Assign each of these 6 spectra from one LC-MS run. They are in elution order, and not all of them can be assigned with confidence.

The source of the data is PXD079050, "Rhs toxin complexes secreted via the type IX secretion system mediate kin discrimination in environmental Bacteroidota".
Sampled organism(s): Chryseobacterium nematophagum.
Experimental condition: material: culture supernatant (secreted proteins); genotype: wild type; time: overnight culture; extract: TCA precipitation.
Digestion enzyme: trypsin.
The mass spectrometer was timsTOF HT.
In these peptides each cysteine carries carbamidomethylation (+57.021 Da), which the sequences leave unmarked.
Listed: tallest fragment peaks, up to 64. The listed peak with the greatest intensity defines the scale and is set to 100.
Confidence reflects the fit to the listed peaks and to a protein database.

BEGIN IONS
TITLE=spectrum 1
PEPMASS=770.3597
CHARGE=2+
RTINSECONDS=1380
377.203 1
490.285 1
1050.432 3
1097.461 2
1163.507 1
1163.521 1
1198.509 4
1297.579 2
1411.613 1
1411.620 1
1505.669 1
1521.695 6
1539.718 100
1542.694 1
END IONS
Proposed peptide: KNVTSNCMDITEK [90%]
Calculated mass: 1538.7069 Da | Protein: Thiol-activated cytolysin (D1632_04095, A0A3M7LHV7) | Organism: Chryseobacterium nematophagum | Observed mass: 1538.705 Da | Order not fixed by the main ion series: S5-D9, T11-K13
Ions assigned:
mz,ion
1539.718,precursor
1198.509,y10
1050.432,b9
1297.579,y11
1097.461,y9
490.285,y4
1411.620,y12
377.203,y3
1163.521,b10

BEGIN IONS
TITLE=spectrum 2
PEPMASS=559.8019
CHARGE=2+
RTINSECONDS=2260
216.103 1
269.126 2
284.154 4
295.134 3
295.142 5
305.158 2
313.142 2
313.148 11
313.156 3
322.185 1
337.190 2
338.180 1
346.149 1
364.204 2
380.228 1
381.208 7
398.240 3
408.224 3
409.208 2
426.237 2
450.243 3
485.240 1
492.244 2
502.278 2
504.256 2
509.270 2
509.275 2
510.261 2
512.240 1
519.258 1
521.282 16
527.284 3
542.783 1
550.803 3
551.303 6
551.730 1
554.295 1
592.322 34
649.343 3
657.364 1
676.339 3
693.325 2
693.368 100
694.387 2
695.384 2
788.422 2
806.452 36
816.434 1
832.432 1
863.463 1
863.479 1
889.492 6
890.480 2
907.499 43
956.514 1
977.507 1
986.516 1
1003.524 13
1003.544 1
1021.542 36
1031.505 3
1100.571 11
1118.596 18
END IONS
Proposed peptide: PNTITAAQFR [99%]
Calculated mass: 1117.5880 Da | Observed mass: 1117.589 Da | Order not fixed by the main ion series: F9-R10
Ions assigned:
mz,ion
693.368,y6
907.499,y8
1021.542,y9
806.452,y7
592.322,y5
1118.596,precursor
521.282,y4
1003.524,y9-H2O
313.148,b3
889.492,y8-H2O
295.142,b3-H2O
408.224,b4-H2O
450.243,y3
550.803,precursor-H2O++
527.284,b5
398.240,a4
676.339,y6-NH3
426.237,b4
305.158,y2-NH3
890.480,y8-NH3
509.270,b5-H2O
504.256,y4-NH3
510.261,b5-NH3
502.278,y9-H2O++
409.208,b4-NH3
322.185,y2
338.180,y6-H2O++

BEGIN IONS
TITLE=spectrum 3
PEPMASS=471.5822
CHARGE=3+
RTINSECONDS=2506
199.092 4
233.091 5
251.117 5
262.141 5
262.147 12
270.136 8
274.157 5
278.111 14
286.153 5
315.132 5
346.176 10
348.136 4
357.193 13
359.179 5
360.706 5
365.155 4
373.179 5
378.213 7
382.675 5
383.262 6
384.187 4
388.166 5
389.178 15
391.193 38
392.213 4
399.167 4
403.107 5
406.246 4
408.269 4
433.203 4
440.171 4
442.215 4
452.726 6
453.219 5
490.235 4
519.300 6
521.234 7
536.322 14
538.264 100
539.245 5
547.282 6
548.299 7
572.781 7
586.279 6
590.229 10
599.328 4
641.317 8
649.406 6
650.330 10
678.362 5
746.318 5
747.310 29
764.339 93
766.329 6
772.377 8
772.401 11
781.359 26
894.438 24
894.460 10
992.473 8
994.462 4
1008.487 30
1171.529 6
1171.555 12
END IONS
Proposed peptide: not identified
Observed mass: 1411.725 Da

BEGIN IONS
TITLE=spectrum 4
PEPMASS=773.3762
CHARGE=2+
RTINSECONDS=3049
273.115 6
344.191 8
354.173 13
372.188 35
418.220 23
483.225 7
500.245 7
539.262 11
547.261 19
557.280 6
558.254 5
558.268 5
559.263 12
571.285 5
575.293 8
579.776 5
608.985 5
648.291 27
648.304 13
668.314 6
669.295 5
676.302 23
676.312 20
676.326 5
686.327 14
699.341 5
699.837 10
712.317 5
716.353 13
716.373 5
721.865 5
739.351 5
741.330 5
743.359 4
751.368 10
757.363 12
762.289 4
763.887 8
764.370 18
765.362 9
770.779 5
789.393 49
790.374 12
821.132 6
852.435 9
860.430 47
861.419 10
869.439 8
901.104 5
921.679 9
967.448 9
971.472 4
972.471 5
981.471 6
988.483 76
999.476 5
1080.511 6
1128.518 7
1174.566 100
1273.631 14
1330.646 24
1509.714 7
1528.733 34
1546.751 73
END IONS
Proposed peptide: NTGVWQALQ(deam)EGWR [99%]
Calculated mass: 1544.7372 Da | Observed mass: 1544.738 Da | Order not fixed by the main ion series: G11-R13
Ions assigned:
mz,ion
1174.566,y9
988.483,y8
789.393,y6
860.430,y7
372.188,b4
1330.646,y11
418.220,y3
676.302,y5
547.261,y4
764.370,precursor-H2O++
1273.631,y10
686.327,b6
354.173,b4-H2O
716.353,y12++
757.363,b7
852.435,b8-H2O
344.191,a4
1128.518,b10
668.314,b6-H2O
273.115,b3
981.471,b9-H2O
558.268,b5
739.351,b7-H2O
669.295,b6-NH3
999.476,b9
972.471,y8-NH3 isotope
971.472,y8-NH3

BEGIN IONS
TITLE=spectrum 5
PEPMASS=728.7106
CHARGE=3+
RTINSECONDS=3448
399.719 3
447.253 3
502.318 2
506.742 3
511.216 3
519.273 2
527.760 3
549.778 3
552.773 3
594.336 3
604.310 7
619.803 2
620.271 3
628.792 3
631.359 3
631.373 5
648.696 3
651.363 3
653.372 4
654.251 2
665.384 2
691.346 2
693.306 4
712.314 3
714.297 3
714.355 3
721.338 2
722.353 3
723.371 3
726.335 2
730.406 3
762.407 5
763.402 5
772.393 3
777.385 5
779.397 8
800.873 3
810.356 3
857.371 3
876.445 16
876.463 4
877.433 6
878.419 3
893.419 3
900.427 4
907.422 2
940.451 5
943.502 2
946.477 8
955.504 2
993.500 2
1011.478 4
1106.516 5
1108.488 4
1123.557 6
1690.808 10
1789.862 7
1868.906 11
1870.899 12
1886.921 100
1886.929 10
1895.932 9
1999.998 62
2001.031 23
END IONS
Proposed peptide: AIIPVHLFGQCAN(deam)MEEILK [75%]; else AIIPVHLFGQ(deam)CANMEEILK [20%]
Observed mass: 2183.110 Da
Ions assigned under the best match:
mz,ion
1886.921,y16
1999.998,y17
1868.906,y16-H2O
1690.808,y14
1789.862,y15
877.433,y7
777.385,b14++
762.407,y6
631.373,y5
1108.488,y9
651.363,PVHLFG internal
712.314,y12-NH3++
594.336,PVHLF internal
502.318,y4

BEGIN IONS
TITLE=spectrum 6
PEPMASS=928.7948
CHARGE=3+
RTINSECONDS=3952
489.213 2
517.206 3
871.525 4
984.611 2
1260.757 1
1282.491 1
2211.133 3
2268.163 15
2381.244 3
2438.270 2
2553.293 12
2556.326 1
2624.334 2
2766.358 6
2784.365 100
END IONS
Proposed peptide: CAN(deam)GIGGYCDNVLEYLLPDKLLGTK [90%]
Calculated mass: 2783.3510 Da | Protein: GEVED domain-containing protein (D1632_15945, A0A3M7LAN5) | Organism: Chryseobacterium nematophagum | Observed mass: 2783.363 Da | Order not fixed by the main ion series: G7-V12, L13-E14, Y15-L16, P18-K25
Ions assigned:
mz,ion
2784.365,precursor
2268.163,y20
2553.293,y23
871.525,y8
517.206,b5
2381.244,y21
2211.133,y19
2438.270,y22
489.213,a5
2624.334,y24
984.611,y9
1282.491,b12
1260.757,y11